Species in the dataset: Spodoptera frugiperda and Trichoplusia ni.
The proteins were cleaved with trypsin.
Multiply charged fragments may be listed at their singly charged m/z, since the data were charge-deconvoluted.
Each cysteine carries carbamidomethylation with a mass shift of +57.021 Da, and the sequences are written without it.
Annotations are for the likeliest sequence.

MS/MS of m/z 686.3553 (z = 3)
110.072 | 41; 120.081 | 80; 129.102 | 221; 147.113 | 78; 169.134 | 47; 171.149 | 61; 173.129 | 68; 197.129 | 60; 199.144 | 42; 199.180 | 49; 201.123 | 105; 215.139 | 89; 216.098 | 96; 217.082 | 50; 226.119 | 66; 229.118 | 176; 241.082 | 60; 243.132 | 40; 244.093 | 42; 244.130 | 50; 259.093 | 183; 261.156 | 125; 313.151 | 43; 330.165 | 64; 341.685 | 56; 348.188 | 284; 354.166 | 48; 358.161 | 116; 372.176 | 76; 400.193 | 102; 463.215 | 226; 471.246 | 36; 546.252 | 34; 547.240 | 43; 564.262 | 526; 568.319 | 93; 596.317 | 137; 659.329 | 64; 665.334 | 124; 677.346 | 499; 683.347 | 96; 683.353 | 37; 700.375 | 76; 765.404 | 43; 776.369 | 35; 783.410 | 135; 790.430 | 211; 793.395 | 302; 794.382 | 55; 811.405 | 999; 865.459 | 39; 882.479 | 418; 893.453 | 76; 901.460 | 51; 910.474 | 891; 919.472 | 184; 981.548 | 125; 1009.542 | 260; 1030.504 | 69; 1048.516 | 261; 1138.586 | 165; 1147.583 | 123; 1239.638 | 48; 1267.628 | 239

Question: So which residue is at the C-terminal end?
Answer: That is lysine (K).

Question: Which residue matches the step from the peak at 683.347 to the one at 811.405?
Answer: The step is 128.058; glutamine (Q) has residue mass 128.059 and matches it.

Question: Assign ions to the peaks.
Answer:
- y1, 147.113
- y2, 261.156
- y3, 348.188
- y4, 463.215
- y5, 564.262
- y6, 677.346
- y7, 790.430
- y8, 919.472
- y9, 1048.516
- y10, 1147.583
- b2, 244.093
- b3, 400.193
- b5, 596.317
- b6, 683.347
- b7, 811.405
- b8, 910.474
- b9, 1009.542
- b10, 1138.586
- b11, 1267.628
- y1-H2O, 129.102
- y2-NH3, 244.130
- y5-H2O, 546.252
- y5-NH3, 547.240
- y6-H2O, 659.329
- y8-H2O, 901.460
- y9-H2O, 1030.504
- b6-H2O, 665.334
- b7-H2O, 793.395
- b7-NH3, 794.382
- b8-NH3, 893.453
- a2, 216.098
- a5, 568.319
- a7, 783.410
- a8, 882.479
- a9, 981.548
- a11, 1239.638
- internal PV-CO, 169.134
- internal VV-CO, 171.149
- internal PV, 197.129
- internal VV, 199.144
- internal VE-CO, 201.123
- internal IT, 215.139
- internal TD, 217.082
- internal VE, 229.118
- internal EE-H2O, 241.082
- internal EI, 243.132
- internal EE, 259.093
- internal ITD, 330.165
- internal EEI-H2O, 354.166
- internal VEE, 358.161
- internal EEI, 372.176
- internal VEEI, 471.246

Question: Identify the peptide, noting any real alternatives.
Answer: NERPVSQVVEEIITDSNK
ID confidence: very high

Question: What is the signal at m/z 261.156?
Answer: At m/z 261.156 the ion is y2, which denotes the last 2 residues (NK), charge 1+.